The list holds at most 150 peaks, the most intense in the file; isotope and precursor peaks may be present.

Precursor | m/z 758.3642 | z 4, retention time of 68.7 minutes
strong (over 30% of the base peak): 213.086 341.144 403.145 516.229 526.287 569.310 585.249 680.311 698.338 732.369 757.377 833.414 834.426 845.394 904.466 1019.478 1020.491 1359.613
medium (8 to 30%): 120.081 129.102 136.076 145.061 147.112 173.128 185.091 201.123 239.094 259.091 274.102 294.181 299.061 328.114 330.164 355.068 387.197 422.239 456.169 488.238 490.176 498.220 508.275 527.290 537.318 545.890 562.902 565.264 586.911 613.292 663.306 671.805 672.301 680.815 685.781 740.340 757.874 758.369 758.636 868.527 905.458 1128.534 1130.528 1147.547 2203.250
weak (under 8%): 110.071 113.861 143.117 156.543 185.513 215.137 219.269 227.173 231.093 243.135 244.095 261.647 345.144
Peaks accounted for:
m/z 120.081: imm F
m/z 129.102: y1-H2O
m/z 136.076: imm Y
m/z 145.061: b2
m/z 147.112: y1
m/z 173.128: internal IS-CO
m/z 185.091: internal PS
m/z 201.123: internal IS
m/z 213.086: internal DP
m/z 215.137: internal EI-CO
m/z 227.173: internal LL
m/z 243.135: internal EI
m/z 259.091: internal EE
m/z 274.102: b3
m/z 294.181: y2
m/z 328.114: internal DPD
m/z 330.164: internal EIS
m/z 341.144: internal PDQ
m/z 403.145: b4
m/z 422.239: y4
m/z 456.169: internal DPDQ
m/z 498.220: b5-H2O
m/z 516.229: b5
m/z 526.287: internal PSLLD
m/z 527.290: internal PSLLD isotope
m/z 565.264: y10-H2O 2+
m/z 569.310: y5
m/z 585.249: b6-H2O
m/z 671.805: y12-NH3 2+
m/z 672.301: y12-NH3 2+ isotope
m/z 680.311: y12 2+
m/z 680.815: y12 2+ isotope
m/z 698.338: b7-H2O
m/z 732.369: y6
m/z 833.414: y7
m/z 845.394: b8
m/z 904.466: y8
m/z 1019.478: y9
m/z 1130.528: y10-NH3
m/z 1147.547: y10
m/z 1359.613: y12
Likeliest peptide: SGEEISIEVSNPSLLDPDQDATYFGAFK selected as M+1
Estimated probability: 0.90
Calculated mass: 3028.4189 Da
Matched intensity: 69%
Protein match: Tumor necrosis factor ligand superfamily member 11 (TNFSF11, O14788)
Residues: 285-312
Order not shown by the fragments: S1-G2, S6-E8, V9-D16, P17-D18, G25-A26

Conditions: The sample was obtained from Homo sapiens. Digestion protease: trypsin. Precursor fragmentation: HCD.